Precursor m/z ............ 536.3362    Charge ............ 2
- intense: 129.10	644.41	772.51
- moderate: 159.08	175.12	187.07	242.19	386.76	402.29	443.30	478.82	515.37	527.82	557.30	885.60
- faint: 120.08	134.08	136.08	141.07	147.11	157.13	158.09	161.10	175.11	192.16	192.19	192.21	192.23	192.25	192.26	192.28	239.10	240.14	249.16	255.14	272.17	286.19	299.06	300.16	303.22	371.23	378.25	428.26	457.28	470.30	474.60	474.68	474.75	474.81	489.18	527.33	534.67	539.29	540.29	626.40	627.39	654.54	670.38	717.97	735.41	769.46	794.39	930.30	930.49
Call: N(deam)ALKEIVKR
Estimated confidence: 99%
Not ruled out: none in contention
Modifications: deamidation on N1
Calculated mass: 1070.6448 Da
Error: +12.2 ppm
Protein's organism: Homo sapiens
Measured neutral mass: 1070.658 Da
Assignments: {"y1-NH3": 158.09, "a2": 159.08, "y1": 175.12, "b2": 187.07, "internal LK": 242.19, "y2-NH3": 286.19, "b3": 300.16, "y2": 303.22, "internal LKE": 371.23, "y6-NH3++": 378.25, "y6++": 386.76, "y3": 402.29, "b4": 428.26, "y7++": 443.30, "y8-NH3++": 470.30, "y8++": 478.82, "y4": 515.37, "prec-H2O++": 527.33, "prec-NH3++": 527.82, "b5-H2O": 539.29, "b5": 557.30, "y5-H2O": 626.40, "y5-NH3": 627.39, "y5": 644.41, "b6": 670.38, "b7": 769.46, "y6": 772.51, "y7": 885.60}

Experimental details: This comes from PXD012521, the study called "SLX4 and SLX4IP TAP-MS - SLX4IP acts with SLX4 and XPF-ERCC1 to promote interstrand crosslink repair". The sample was obtained from Homo sapiens. Proteolysis was carried out with trypsin. The instrument was Q Exactive, and the fragmentation method was HCD.